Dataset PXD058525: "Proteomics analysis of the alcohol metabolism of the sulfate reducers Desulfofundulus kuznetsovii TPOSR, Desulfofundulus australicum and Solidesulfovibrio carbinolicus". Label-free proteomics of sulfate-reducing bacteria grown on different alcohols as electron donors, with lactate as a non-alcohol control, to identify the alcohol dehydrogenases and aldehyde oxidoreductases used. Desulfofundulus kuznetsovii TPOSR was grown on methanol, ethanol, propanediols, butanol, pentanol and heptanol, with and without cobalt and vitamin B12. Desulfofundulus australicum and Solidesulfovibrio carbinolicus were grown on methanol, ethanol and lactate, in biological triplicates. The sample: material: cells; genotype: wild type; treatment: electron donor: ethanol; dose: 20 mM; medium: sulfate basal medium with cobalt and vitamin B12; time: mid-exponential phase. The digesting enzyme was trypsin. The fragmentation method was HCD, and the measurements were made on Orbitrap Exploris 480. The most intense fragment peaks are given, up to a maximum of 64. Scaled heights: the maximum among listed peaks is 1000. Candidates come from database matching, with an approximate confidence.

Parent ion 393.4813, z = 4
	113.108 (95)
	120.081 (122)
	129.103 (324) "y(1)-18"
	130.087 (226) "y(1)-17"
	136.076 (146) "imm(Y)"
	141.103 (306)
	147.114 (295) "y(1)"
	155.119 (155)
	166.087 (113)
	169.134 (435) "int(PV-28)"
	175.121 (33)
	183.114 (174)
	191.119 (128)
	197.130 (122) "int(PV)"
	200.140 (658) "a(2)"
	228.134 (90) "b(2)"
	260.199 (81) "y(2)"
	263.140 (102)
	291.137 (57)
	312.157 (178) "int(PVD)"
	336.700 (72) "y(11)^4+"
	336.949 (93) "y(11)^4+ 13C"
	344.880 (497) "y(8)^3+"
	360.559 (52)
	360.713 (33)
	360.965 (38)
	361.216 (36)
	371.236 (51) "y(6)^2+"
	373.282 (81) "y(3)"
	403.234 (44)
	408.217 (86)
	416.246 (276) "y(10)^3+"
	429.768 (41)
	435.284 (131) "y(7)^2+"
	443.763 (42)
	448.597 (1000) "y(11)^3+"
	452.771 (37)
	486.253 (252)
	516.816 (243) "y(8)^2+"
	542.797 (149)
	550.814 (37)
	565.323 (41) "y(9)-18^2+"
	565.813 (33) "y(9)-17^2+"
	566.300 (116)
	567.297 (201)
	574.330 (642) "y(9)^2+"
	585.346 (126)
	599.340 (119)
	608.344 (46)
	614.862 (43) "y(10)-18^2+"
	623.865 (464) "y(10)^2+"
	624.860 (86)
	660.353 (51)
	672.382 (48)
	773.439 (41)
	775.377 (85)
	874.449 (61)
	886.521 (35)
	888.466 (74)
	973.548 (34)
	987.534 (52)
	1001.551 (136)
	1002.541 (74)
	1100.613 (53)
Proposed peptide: NLPVDYKRPDILK, very high, 99%
Chemical formula: C72H119N19O20
Share of listed intensity explained: 64%
Bonds covered: 9 of 12
Measured neutral mass: 1569.896 Da
Order taken from the database: N1-L2, R8-D10